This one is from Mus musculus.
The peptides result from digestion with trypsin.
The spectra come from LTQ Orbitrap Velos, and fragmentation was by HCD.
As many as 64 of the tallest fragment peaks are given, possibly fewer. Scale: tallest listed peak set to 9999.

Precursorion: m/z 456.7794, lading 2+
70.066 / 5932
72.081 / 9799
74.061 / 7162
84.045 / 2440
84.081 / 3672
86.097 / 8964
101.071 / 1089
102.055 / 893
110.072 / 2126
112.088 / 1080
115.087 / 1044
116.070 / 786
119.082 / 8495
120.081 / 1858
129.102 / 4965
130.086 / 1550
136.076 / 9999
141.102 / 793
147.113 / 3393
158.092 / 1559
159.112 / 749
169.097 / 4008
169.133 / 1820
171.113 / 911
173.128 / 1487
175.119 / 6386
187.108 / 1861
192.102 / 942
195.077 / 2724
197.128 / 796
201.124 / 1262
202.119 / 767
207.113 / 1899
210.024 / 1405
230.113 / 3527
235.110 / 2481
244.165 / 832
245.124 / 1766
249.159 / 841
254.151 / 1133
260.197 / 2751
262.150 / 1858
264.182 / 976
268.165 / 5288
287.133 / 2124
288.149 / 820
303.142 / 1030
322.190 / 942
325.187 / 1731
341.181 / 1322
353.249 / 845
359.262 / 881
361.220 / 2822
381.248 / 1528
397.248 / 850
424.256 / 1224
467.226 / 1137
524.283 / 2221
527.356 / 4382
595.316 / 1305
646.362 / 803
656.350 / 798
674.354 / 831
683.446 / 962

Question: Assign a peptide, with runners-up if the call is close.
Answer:
* TQGVPAVLK (confidence 99%)

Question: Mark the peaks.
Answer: [(70.066, "P immonium"), (72.081, "V immonium"), (74.061, "a1"), (84.045, "Q-NH3 immonium"), (84.081, "K-NH3 immonium"), (86.097, "L/I immonium"), (101.071, "Q immonium"), (129.102, "y1-H2O"), (130.086, "y1-NH3"), (147.113, "y1"), (202.119, "a2"), (230.113, "b2"), (254.151, "internal GVP"), (260.197, "y2"), (264.182, "y5^2"), (268.165, "internal VPA"), (287.133, "b3"), (325.187, "internal GVPA"), (359.262, "y3"), (381.248, "internal PAVL"), (527.356, "y5"), (683.446, "y7")]